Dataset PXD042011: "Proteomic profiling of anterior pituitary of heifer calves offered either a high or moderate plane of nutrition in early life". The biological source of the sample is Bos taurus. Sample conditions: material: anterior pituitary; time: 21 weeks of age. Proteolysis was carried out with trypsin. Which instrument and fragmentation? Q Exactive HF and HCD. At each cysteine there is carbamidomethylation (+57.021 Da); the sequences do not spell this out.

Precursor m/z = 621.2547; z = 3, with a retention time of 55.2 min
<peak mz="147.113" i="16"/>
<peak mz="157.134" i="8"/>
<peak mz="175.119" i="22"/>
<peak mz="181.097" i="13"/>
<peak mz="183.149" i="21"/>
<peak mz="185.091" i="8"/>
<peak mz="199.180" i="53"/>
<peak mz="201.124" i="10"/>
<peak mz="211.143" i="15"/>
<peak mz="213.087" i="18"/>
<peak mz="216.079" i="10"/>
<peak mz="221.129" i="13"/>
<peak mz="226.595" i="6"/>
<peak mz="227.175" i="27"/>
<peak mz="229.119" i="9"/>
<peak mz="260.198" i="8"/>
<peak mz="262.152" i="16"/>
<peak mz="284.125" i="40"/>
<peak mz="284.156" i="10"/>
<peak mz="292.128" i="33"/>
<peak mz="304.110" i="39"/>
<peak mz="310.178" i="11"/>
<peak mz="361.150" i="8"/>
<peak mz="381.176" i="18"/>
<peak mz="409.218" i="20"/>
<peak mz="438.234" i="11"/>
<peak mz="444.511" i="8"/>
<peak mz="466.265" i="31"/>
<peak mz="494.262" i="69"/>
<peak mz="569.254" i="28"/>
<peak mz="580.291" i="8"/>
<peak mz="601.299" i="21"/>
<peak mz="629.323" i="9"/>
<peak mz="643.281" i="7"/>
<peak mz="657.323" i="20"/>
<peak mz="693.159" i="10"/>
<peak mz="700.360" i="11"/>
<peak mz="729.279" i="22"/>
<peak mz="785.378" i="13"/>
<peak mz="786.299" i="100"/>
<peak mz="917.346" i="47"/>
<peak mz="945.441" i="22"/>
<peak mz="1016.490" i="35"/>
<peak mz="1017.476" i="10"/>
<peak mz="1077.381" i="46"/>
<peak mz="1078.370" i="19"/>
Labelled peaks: 175.119: y1 +R, 262.152: y2 +S, 409.218: y3 +F, 569.254: y4 +C, 729.279: y5 +C, 786.299: y6 +G, 917.346: y7 +M, 1077.381: y8 +C, 213.087: b2 +PD, 284.125: b3 +A, 381.176: b4 +P, 494.262: b5 +I, 657.323: b6 +Y, 785.378: b7 +Q, 185.091: a2, 466.265: a5, 183.149: int. PI-CO, 211.143: int. PI, 292.128: int. YQ
Hits: {"PDAPIYQCMGCCFSR": "99%"}
Modified residues: only the fixed ones; Chemical formula: C77H116N22O24S4; Theoretical neutral mass: 1860.7416 Da; Matched intensity: 59%; Bond coverage: 13 of 14; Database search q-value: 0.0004; Source protein: Glycoprotein hormones alpha chain (CGA, P01217); Location: 49-63; Order not fixed by the main ion series: P1-D2